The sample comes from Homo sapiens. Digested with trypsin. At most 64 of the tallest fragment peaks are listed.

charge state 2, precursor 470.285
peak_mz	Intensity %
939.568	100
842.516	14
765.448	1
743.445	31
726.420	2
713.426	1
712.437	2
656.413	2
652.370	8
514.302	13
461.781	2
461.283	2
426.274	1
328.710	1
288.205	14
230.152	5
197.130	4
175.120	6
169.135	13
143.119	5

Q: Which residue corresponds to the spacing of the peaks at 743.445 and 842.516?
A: Subtraction gives 99.071, which matches the residue mass of valine (V) (99.068).

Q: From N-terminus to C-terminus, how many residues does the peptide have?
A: The peptide is 8 residues long.

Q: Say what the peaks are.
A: precursor = 939.57; y6 = 743.45; y7 = 842.52; y2 = 288.21; y4 = 514.30; a2 = 169.14; b6 = 652.37; y1 = 175.12; int. KT = 230.15; b2 = 197.13; precursor-H2O 2+ isotope = 461.78; precursor-H2O 2+ = 461.28; y6-NH3 = 726.42; b4 = 426.27; b7 = 765.45

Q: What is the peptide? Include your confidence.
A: PVKTEPLR
Match confidence: 0.95

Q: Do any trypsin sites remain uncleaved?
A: The count is 1, after K3.

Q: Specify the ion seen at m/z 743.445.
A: The peak at m/z 743.445 is the ion y6, which here means the last 6 residues (KTEPLR), charge 1+.

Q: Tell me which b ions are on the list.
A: b2, b4, b6 and b7.